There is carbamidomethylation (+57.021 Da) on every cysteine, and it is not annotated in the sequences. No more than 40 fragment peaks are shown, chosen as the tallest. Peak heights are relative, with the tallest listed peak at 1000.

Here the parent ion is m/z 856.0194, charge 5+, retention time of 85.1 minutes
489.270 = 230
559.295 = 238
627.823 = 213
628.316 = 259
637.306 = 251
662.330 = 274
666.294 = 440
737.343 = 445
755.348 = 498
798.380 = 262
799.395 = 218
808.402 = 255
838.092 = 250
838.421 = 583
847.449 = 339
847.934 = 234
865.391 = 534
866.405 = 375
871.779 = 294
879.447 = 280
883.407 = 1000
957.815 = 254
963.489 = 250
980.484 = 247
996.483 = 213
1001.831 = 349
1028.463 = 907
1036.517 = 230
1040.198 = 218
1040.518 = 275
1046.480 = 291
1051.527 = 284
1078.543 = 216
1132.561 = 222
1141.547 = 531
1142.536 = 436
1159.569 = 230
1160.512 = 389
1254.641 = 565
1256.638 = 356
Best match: EGAAHAFAQYNLDQFTPVKIEGYEDQVLITEHGDLGN(+0.98)GK
Estimated probability: 0.85
Modified residues: deamidation on N37; Formula: C190H283N49O64; Calculated monoisotopic mass: 4275.0396 Da; Mass error: +4.9 ppm; Bonds covered: 13 of 38; Source protein: F-actin-capping protein subunit alpha-2 (CAPZA2, P47755); Species: Homo sapiens; Residues whose order the peaks leave open: E1-A8, Q14-F15, P17-V27, T30-E31, H32-D34, L35-K39
What each peak is:
m/z 489.27: y5
m/z 627.82: y12(2+)
m/z 637.31: b12(2+)
m/z 737.34: b8-H2O
m/z 755.35: b8
m/z 798.38: y8
m/z 838.09: y23(3+)
m/z 838.42: y23(3+) isotope
m/z 871.78: y24(3+)
m/z 883.41: b9
m/z 963.49: y26(3+)
m/z 1001.83: y27(3+)
m/z 1028.46: y10
m/z 1046.48: b10
m/z 1141.55: y11
m/z 1160.51: b11
m/z 1254.64: y12
m/z 1256.64: y23(2+)

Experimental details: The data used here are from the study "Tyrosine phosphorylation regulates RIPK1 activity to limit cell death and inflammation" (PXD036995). Sample: Homo sapiens. Recorded for this sample: strain: HEK293T; material: cells; genotype: overexpression of Flag-tagged human RIPK1; treatment: anti-Flag pull-down of Flag-RIPK1; extract: anti-Flag immunoprecipitate, in-gel tryptic digest. The proteins were cleaved with trypsin. MS/MS on Orbitrap Fusion, fragmentation by HCD.